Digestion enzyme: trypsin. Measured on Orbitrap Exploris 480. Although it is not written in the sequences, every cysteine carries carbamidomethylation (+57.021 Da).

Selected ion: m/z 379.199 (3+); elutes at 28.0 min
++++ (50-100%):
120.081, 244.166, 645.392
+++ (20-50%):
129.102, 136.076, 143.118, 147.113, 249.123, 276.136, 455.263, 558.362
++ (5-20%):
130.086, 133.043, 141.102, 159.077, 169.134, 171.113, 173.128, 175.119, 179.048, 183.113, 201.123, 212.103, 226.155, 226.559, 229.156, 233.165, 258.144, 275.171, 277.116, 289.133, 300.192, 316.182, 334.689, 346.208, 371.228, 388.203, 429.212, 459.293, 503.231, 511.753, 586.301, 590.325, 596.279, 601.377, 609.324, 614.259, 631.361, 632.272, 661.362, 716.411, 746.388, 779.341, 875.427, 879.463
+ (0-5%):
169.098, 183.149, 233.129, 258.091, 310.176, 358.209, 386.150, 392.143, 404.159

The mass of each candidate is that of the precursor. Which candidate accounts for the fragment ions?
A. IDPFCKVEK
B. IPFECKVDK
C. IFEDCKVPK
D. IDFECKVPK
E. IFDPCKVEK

Option C. Compare the matched b and y ions: 2 for A, 3 for B, 7 for C, 5 for D and 3 for E.

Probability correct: 0.99
Interpreted peaks: imm. F (120.08), y1-H2O (129.10), y1-NH3 (130.09), imm. C(cam) (133.04), y1 (147.11), y2-H2O (226.16), a2 (233.17), y2 (244.17), y5^2 (316.18), CKV internal (388.20), FED internal (392.14), DCK internal (404.16), y7-H2O^2 (429.21), DCKV internal (503.23), y8^2 (511.75), y5 (631.36), y6 (746.39), y7 (875.43)